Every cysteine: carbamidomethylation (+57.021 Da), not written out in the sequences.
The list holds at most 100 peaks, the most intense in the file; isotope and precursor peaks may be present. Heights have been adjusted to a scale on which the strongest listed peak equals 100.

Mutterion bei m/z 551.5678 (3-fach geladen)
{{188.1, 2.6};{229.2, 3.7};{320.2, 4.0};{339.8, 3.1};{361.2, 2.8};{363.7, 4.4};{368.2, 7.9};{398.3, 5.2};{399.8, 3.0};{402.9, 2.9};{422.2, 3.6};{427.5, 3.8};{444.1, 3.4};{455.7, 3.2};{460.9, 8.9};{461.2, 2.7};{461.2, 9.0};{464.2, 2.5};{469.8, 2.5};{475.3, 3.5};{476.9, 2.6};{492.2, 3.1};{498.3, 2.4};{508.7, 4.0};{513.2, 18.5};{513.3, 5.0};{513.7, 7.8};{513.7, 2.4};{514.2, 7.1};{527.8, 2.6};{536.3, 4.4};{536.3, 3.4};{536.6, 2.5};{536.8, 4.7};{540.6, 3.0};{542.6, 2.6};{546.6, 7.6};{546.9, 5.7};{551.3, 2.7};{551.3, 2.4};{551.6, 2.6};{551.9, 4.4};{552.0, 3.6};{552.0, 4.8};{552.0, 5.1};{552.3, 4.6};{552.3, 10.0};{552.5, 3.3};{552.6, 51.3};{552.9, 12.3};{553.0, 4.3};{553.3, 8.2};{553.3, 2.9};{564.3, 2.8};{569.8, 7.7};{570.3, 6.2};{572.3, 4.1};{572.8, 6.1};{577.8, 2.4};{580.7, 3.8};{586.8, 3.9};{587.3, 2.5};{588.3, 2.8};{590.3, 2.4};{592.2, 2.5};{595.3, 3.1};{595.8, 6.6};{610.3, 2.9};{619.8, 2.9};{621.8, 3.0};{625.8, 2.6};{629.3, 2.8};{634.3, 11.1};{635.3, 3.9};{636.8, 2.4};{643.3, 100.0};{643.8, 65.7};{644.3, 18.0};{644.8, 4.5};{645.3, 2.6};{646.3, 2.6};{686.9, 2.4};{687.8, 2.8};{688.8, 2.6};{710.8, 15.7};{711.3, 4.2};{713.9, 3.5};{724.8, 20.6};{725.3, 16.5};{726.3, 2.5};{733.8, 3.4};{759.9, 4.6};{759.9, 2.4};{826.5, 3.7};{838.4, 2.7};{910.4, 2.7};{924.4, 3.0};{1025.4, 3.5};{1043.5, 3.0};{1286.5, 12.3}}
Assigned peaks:
b11²⁺ 643.3
b12²⁺ 724.8
b4 or y8²⁺ 513.2
b11-H2O²⁺ 634.3
y2 368.2
b3 398.3
y8 1025.4
Likeliest peptide: FLHDDRDDGVDYW (confidence 98%)
Error: -5.3 ppm | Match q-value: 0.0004 | Source protein: Bcl-2-associated transcription factor 1 (BCLAF1, Q9NYF8) | Organism: Homo sapiens

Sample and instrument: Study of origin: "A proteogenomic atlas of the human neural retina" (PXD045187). The sample was taken from Homo sapiens. Digestion of the proteins employed chymotrypsin. Tandem mass spectra were obtained on timsTOF Pro 2. MS2 resolution: low (0.5 m/z tolerance).